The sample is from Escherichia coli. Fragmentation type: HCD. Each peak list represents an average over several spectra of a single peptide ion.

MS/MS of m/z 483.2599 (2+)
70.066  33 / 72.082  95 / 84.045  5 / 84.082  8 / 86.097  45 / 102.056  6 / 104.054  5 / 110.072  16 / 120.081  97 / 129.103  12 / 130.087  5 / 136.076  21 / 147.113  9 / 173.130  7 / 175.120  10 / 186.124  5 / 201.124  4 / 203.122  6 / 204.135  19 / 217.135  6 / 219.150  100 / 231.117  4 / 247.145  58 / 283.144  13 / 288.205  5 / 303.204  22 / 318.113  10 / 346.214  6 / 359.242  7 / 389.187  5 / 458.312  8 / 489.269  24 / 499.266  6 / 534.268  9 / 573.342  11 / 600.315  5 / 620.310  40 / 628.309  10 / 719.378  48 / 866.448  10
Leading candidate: VFVMGEVGK
ID confidence: confident
Modifications: none; Molecular formula: C44H72N10O12S; Calculated monoisotopic mass: 964.5052 Da; Matched intensity: 73%; Protein's organism: Escherichia coli
Ion assignments:
y1 147.113
y2 204.135
y3 303.204
y5 489.269
y6 620.310
y7 719.378
y8 866.448
b2 247.145
b3 346.214
y1-H2O 129.103
y1-NH3 130.087
y2-H2O 186.124
a2 219.150
internal VM-CO 203.122
internal VM 231.117
internal MGE 318.113
imm(V) 72.082
imm(E-H2O) 84.045
imm(K-NH3) 84.082
imm(E) 102.056
imm(M) 104.054
imm(F) 120.081